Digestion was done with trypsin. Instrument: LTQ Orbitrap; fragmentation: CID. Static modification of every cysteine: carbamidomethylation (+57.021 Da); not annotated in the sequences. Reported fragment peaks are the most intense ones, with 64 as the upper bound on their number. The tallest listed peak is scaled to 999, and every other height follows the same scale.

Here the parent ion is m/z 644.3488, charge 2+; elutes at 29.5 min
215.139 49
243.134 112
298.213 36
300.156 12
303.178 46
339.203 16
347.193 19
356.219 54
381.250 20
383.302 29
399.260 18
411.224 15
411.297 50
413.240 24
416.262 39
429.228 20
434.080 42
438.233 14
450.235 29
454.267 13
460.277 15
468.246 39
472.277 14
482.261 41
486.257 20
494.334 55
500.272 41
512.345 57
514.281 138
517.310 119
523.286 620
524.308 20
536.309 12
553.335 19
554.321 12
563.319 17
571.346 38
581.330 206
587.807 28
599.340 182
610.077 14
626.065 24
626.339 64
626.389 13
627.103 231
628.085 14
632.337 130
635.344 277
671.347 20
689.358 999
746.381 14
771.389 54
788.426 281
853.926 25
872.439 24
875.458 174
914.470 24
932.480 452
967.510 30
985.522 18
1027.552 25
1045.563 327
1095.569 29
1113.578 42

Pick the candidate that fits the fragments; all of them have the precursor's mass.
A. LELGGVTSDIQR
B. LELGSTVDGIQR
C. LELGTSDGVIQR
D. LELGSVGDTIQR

Choice D (LELGSVGDTIQR). b and y ions that find a matching peak: 14 for A, 16 for B, 15 for C and 21 for D.

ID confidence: 99%
Fragment matches:
a(2)	215.139
b(2)	243.134
internal-ELG	300.156
y(2)	303.178
b(3)	356.219
b(4)	413.240
y(3)	416.262
y(8)-H2O++	429.228
y(8)++	438.233
a(5)	472.277
b(5)-H2O	482.261
b(5)	500.272
y(10)-H2O++	514.281
y(4)	517.310
y(10)++	523.286
a(6)	571.346
b(6)-H2O	581.330
y(11)++	587.807
b(6)	599.340
y(5)	632.337
precursor-H2O++	635.344
y(6)-H2O	671.347
y(6)	689.358
b(8)	771.389
y(7)	788.426
b(9)	872.439
y(8)	875.458
y(9)-H2O	914.470
y(9)	932.480
b(10)-H2O	967.510
b(10)	985.522
y(10)-H2O	1027.552
y(10)	1045.563
b(11)-H2O	1095.569
b(11)	1113.578